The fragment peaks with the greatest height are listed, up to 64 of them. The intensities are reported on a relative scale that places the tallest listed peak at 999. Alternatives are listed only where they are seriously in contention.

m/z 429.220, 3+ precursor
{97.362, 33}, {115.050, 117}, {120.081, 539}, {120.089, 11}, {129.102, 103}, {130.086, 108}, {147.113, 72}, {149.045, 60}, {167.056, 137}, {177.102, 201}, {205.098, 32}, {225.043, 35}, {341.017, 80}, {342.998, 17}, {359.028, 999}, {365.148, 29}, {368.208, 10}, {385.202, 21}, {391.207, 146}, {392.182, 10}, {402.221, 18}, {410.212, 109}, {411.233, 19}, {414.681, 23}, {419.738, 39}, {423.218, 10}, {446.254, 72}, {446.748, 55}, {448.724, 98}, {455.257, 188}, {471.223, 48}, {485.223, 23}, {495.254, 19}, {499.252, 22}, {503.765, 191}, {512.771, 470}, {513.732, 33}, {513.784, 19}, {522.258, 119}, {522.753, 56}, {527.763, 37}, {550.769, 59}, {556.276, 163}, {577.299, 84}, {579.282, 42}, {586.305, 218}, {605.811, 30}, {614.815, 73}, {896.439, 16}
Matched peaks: -
Assignment: unknown
Neutral mass: 1284.638 Da

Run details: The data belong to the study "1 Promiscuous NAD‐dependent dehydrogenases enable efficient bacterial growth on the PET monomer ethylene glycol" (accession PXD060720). Sampled organism(s): Paracoccus denitrificans SD1. Conditions of this sample: material: cells. The protease here was trypsin. The measurements used Orbitrap Exploris 480 as the mass spectrometer and HCD for fragmentation.